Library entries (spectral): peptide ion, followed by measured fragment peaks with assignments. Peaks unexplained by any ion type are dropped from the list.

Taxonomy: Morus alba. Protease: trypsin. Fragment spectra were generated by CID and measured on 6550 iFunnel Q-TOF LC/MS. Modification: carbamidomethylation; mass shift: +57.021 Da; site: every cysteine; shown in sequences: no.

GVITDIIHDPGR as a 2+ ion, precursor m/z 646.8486
    (72.079,2230) <imm(V)>
    (86.096,3433) <imm(L/I)>
    (129.101,1311) <a2>
    (157.094,2141) <b2>
    (329.191,10000) <y3>
    (444.220,2611) <y4>
    (479.258,748) <int. DIIH>
    (486.248,734) <b5>
    (571.346,520) <a6>
    (581.277,2472) <y5>
    (599.350,813) <b6>
    (694.363,730) <y6>
    (821.482,712) <a8>
    (849.486,620) <b8>
    (964.504,2027) <b9>
    (1023.518,683) <y9>
Confidence in the match: 99%